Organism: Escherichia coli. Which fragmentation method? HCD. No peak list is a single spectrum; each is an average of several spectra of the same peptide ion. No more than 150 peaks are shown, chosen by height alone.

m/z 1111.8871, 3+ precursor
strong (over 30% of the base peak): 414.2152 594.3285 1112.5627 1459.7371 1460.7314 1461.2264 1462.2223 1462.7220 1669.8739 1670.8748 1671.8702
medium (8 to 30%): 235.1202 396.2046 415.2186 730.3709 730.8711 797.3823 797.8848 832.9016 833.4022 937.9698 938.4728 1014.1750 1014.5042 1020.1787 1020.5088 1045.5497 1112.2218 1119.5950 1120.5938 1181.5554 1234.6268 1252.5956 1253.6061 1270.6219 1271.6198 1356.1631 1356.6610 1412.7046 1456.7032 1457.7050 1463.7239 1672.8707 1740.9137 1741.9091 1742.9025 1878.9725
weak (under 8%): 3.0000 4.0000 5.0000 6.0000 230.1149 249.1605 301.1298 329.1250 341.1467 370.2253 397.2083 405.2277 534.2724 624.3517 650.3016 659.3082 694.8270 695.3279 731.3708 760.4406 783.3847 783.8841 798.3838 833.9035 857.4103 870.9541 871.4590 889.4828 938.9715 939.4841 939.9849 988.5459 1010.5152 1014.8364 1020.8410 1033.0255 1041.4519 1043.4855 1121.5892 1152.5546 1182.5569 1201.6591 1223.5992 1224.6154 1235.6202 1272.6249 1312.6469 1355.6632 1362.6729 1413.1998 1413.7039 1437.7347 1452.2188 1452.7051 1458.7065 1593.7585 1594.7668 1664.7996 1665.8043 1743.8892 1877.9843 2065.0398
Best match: LYHPISGIEMEWHAPIPQDMVELIEVMR, 0.99
PTMs: none
Molecular formula: C151H233N37O42S3
Bond coverage: 15 of 27
From protein: Ribosomal large subunit pseudouridine synthase D (rluD, P33643)
Location: 286-313
Protein's organism: Escherichia coli
Order taken from the database: L1-H3, P4-I5, S6-E11, P15-I16, V26-R28
Annotation:
* 235.1202 = int HP
* 249.1605 = a2
* 301.1298 = int YH
* 341.1467 = int PQD
* 396.2046 = b3-H2O
* 397.2083 = b3-H2O isotope
* 405.2277 = y3
* 414.2152 = b3
* 415.2186 = b3 isotope
* 534.2724 = y4
* 624.3517 = b5
* 730.3709 = y12^2+
* 730.8711 = y12^2+ isotope
* 731.3708 = y12^2+ 2nd isotope
* 760.4406 = y6
* 797.3823 = b13^2+
* 797.8848 = b13^2+ isotope
* 798.3838 = b13^2+ 2nd isotope
* 832.9016 = b14^2+
* 833.4022 = b14^2+ isotope
* 833.9035 = b14^2+ 2nd isotope
* 870.9541 = y15^2+
* 871.4590 = y15^2+ isotope
* 889.4828 = y7
* 937.9698 = b16^2+
* 938.4728 = b16^2+ isotope
* 938.9715 = b16^2+ 2nd isotope
* 939.4841 = b16^2+ 3rd isotope
* 988.5459 = y8
* 1119.5950 = y9
* 1120.5938 = y9 isotope
* 1121.5892 = y9 2nd isotope
* 1234.6268 = y10
* 1235.6202 = y10 isotope
* 1252.5956 = b11-H2O
* 1253.6061 = b11-H2O isotope
* 1270.6219 = b11
* 1271.6198 = b11 isotope
* 1272.6249 = b11 2nd isotope
* 1355.6632 = y23^2+
* 1356.1631 = y23^2+ isotope
* 1356.6610 = y23^2+ 2nd isotope
* 1362.6729 = y11
* 1452.2188 = y25-NH3^2+
* 1452.7051 = y25-NH3^2+ isotope
* 1456.7032 = b12
* 1457.7050 = b12 isotope
* 1458.7065 = b12 2nd isotope
* 1459.7371 = y12
* 1460.7314 = y25^2+
* 1461.2264 = y25^2+ isotope
* 1593.7585 = b13
* 1594.7668 = b13 isotope
* 1664.7996 = b14
* 1665.8043 = b14 isotope
* 1669.8739 = y14
* 1670.8748 = y14 isotope
* 1671.8702 = y14 2nd isotope
* 1672.8707 = y14 3rd isotope
* 1740.9137 = y15
* 1741.9091 = y15 isotope
* 1742.9025 = y15 2nd isotope
* 1743.8892 = y15 3rd isotope
* 1877.9843 = y16
* 1878.9725 = y16 isotope